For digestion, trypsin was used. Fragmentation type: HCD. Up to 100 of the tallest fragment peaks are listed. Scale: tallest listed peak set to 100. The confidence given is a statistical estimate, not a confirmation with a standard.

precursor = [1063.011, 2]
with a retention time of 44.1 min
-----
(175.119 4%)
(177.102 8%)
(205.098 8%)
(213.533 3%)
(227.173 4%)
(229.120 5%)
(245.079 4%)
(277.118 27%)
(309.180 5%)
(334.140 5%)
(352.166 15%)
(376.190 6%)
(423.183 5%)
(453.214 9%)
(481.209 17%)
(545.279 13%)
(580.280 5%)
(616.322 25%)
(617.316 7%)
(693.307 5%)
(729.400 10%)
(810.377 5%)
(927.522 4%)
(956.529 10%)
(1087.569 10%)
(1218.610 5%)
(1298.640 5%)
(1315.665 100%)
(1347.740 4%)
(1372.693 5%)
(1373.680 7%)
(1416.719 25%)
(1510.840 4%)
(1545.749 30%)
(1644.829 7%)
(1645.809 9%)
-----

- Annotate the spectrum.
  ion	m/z
y1+ +R	175.119
y6+	545.279
y7+ +A	616.322
y8+ +I	729.400
y10+ +NL	956.529
y11+ +M	1087.569
y12+ +M	1218.610
y13+ +P	1315.665
y14+ +T	1416.719
y15+ +E	1545.749
y16+ +V	1644.829
b2+ +GF	205.098
b3+ +F	352.166
b4+ +E	481.209
b5+ +V	580.280
y13-NH3+	1298.640
a2+	177.102
a4+	453.214
int. EV	229.120
int. FE	277.118
int. FEV	376.190

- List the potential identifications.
  GFFEVETPMMNLIAGGANAR (0.90)

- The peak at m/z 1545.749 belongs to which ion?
  What appears at m/z 1545.749 is y15+, namely the last 15 residues (ETPMMNLIAGGANAR), charge 1+.

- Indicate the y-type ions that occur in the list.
  y1, y6, y7, y8, y10, y11, y12, y13, y14, y15 and y16.